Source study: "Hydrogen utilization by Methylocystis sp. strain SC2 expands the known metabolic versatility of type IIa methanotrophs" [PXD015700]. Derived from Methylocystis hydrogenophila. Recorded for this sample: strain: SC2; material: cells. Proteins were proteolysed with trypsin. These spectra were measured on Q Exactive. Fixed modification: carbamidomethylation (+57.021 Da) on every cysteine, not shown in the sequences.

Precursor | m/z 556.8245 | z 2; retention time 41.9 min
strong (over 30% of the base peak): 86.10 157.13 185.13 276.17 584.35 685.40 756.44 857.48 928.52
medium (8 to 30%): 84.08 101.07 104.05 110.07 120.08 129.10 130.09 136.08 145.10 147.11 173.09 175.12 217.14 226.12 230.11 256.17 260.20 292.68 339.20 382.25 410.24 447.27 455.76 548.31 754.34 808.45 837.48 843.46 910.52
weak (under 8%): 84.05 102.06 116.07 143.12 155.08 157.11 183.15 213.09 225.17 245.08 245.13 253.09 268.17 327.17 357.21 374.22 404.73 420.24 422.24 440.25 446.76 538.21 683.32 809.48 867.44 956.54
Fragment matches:
- immonium L/I, 86.10
- internal-AT-CO, 145.10
- internal-AT-H2O, 155.08
- y1-H2O, 157.11
- a2, 157.13
- internal-AT, 173.09
- y1, 175.12
- b2, 185.13
- b3, 256.17
- y6++, 292.68
- b4-H2O, 339.20
- b4, 357.21
- y4, 374.22
- b5-H2O, 410.24
- y9-H2O++, 420.24
- y10-H2O++, 455.76
- parent-NH3++, 548.31
- y6, 584.35
- y7, 685.40
- y8, 756.44
- y9, 857.48
- y10-H2O, 910.52
- y10, 928.52
Top hit: ALATATPIAGAR [99%]
Chemical formula: C48H85N15O15
Calculated mass: 1111.6350 Da
Mass error: -0.5 ppm
Bonds covered: 7 of 11
Source protein: NUDIX domain-containing protein (EHO51_15090, A0A3G8M9R8)
Position in protein: 61-72
Order not fixed by the main ion series: A1-L2, P7-I8, A9-A11